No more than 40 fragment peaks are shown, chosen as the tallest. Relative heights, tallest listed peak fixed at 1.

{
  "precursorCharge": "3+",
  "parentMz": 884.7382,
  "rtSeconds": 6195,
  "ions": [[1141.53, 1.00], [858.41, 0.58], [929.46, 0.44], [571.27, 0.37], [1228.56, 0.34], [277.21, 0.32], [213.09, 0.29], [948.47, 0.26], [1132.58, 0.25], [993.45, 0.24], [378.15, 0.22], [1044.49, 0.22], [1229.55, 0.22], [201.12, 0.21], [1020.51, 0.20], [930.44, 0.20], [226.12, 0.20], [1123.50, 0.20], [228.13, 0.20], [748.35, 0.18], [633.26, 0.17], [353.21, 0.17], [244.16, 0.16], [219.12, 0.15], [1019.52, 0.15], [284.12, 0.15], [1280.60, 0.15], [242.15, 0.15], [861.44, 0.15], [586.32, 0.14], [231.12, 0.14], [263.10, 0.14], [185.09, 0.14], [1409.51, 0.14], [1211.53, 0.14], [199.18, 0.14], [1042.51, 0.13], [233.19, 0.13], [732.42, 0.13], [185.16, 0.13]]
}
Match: MVM[Oxidation]PSWFDLMGLSPDAPEDEAGIK
Assignment confidence: probable, 85%
Error: -1.1 ppm; Matched intensity: 54%; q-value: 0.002; Organism: Homo sapiens
Peaks accounted for: y8 (858.41), y9 (929.46), y10 (1044.49), y11 (1141.53), y11^2+ (571.27), y12 (1228.56), y22^2+ (1211.53), b2 (231.12), b3 (378.15), b9 (1123.50), int. PS (185.09), int. LS (201.12), int. PD (213.09), int. AGI (242.15), int. FD (263.10), int. PDA (284.12), int. PSWFD (633.26)

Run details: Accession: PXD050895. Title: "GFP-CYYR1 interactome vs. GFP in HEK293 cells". Organism(s): Homo sapiens. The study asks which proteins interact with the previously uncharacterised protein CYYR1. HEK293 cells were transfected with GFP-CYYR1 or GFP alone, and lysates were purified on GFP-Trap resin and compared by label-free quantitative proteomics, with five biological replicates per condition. The sample: strain: HEK293; material: cell lysate; extract: GFP-Trap affinity pull-down. Digested with trypsin. For these measurements the instrument was Q Exactive HF-X and fragmentation was done by HCD.